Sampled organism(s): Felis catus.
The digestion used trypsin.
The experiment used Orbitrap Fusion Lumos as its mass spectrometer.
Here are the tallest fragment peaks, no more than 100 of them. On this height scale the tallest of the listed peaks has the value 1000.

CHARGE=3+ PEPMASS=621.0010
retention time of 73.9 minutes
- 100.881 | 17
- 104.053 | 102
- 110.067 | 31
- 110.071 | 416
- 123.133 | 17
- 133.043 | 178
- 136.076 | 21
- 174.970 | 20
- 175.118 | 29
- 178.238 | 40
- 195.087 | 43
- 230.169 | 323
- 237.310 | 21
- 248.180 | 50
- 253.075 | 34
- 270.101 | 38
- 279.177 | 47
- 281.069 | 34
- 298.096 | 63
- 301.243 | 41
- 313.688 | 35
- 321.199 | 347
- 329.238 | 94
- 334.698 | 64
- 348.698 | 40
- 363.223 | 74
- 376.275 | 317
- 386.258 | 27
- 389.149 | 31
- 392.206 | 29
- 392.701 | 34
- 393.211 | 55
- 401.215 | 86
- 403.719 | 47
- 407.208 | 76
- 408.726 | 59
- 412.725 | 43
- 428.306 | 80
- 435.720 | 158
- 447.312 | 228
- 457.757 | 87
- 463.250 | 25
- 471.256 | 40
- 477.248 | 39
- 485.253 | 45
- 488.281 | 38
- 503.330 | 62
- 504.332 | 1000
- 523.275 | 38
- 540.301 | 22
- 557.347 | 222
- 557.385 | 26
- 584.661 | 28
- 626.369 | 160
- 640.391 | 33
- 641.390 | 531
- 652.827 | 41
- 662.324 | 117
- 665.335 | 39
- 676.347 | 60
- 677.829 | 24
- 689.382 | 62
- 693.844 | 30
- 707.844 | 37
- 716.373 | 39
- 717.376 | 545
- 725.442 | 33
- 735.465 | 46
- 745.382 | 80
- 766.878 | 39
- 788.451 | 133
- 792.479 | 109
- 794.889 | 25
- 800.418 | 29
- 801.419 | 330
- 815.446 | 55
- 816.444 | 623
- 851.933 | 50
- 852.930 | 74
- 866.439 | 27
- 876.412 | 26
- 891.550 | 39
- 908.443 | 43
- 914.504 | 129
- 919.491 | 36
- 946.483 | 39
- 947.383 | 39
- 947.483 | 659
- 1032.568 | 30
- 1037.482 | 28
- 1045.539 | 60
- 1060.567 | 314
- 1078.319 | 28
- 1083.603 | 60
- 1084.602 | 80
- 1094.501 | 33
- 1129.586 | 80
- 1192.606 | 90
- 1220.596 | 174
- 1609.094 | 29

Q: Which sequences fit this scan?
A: (+229.16)-VVEC(+57.02)VMLC(+57.02)HGAK(+229.16) (99%)

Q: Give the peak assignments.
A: 504.33 = y3 | 947.48 = b6 | 816.44 = b5 | 717.38 = b4 | 641.39 = y4 | 110.07 = imm. H | 321.20 = y4++ | 801.42 = y5 | 230.17 = tag ion | 376.28 = y1 | 1060.57 = b7 | 447.31 = y2 | 557.35 = b3 | 133.04 = imm. C(cam) | 1220.60 = b8 | 788.45 = a5 | 914.50 = y6 | 104.05 = imm. M | 329.24 = b1 | 1192.61 = a8 | 457.76 = y6++ | 401.22 = y5++ | 428.31 = b2 | 298.10 = C(+57.02)H internal | 689.38 = a4 | 1045.54 = y7 | 195.09 = HG internal | 301.24 = a1 | 652.83 = y9++ | 766.88 = y11++ | 270.10 = C(+57.02)H-CO internal | 523.28 = y7++ | 707.84 = b10++ | 919.49 = a6 | 392.70 = y5-NH3++ | 389.15 = VEC(+57.02) internal | 1032.57 = a7

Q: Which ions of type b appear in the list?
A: b1, b2, b3, b4, b5, b6, b7, b8 and b10.